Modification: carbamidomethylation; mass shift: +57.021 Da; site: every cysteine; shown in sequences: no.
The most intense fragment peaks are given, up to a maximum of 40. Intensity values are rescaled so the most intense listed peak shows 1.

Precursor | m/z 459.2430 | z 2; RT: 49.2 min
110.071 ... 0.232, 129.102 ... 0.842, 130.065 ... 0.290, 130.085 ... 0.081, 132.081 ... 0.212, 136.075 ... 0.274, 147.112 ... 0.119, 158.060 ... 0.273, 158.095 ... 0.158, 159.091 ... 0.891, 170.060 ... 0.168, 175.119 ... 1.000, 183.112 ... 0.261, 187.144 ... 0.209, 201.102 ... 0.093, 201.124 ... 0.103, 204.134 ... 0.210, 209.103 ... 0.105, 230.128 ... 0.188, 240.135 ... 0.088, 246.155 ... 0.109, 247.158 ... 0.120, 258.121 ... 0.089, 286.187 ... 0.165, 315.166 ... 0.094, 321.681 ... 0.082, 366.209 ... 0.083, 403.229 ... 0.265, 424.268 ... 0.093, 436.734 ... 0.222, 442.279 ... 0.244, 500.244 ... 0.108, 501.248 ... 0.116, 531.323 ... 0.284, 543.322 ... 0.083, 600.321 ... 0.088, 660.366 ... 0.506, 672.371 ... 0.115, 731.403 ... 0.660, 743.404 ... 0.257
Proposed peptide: WAEKLDR
Estimated confidence: almost certain, 99%
Formula: C41H64N12O12
Monoisotopic mass: 916.4767 Da
Matched intensity: 42%
Bond coverage: 5 of 6
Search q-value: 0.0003
Residues whose order the peaks leave open: L5-D6
Fragment annotation:
  159.091 immonium W
  175.119 y(1)
  230.128 a(2)
  258.121 b(2)
  321.681 y(5)-H2O++
  366.209 y(6)++
  403.229 y(3)
  531.323 y(4)
  660.366 y(5)
  731.403 y(6)

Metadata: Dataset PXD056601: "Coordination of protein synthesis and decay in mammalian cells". The sample comes from Mus musculus. The protein sample was treated with trypsin for digestion. Mass spectrometer Orbitrap Exploris 480, fragmentation HCD.